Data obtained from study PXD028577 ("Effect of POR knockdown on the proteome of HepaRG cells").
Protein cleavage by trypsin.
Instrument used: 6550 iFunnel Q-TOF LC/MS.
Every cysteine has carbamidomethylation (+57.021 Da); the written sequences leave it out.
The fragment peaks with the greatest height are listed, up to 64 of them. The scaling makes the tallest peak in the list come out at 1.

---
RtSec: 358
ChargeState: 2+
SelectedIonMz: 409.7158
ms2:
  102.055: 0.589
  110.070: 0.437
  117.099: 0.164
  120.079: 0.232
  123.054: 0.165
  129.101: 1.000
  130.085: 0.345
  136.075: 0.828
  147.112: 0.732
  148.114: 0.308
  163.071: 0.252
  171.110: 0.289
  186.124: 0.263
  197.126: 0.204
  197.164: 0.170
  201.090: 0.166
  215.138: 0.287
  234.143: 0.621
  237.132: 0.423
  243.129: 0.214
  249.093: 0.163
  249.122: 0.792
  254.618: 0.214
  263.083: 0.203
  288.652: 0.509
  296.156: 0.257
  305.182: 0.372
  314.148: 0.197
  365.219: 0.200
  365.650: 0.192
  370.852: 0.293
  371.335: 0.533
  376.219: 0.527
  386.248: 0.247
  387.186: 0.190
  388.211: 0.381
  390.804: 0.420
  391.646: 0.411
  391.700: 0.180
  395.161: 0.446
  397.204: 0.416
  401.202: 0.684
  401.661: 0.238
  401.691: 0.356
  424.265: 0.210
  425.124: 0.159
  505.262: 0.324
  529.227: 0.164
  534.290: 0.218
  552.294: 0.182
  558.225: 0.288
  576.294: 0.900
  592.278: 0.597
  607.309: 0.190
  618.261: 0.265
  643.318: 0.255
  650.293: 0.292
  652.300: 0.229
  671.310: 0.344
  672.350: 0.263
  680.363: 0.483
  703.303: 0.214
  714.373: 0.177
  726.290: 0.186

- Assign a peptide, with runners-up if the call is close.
  ELAEAASK
Conf.: 0.99

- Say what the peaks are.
  a_1 = 102.055; y_1-H2O = 129.101; y_1-NH3 = 130.085; y_1 = 147.112; a_2 = 215.138; y_2 = 234.143; b_2 = 243.129; y_6++ = 288.652; b_3-H2O = 296.156; y_3 = 305.182; y_4 = 376.219; precursor-NH3++ = 401.202; y_5 = 505.262; y_6 = 576.294; y_7-NH3 = 672.350